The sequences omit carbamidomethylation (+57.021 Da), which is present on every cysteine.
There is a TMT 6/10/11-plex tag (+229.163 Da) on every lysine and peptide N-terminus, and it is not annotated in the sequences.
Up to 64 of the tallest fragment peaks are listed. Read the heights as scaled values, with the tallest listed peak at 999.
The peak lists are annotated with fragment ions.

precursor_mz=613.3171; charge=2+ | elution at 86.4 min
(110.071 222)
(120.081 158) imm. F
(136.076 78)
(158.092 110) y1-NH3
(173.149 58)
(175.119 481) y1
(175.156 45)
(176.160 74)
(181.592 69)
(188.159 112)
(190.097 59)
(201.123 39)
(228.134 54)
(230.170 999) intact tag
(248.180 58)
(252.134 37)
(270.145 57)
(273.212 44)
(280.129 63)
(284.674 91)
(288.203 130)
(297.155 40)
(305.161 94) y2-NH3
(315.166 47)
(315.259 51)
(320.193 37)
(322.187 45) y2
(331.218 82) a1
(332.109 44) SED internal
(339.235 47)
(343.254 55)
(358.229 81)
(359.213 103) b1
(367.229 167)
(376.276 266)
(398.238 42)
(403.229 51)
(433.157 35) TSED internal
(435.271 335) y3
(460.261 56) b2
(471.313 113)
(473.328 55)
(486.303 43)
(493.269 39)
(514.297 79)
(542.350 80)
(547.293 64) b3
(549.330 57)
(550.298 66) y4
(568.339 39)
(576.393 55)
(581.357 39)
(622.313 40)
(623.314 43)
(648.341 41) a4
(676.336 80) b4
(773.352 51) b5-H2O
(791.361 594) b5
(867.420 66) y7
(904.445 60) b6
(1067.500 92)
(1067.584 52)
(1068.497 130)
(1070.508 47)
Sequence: ETSEDLFR (confidence 99%)
Modified residues: only the fixed ones | Molecular formula: C50[13C]4H85N12[15N]O19 | Monoisotopic mass: 1224.6189 Da | Cleavages seen: 7 of 7 | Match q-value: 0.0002 | Observed mass: 1224.620 Da

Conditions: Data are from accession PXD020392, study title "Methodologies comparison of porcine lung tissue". In terms of species, the sample is from Sus scrofa domesticus. The digesting enzyme was trypsin. Instrument and fragmentation method: Orbitrap Fusion Lumos, HCD.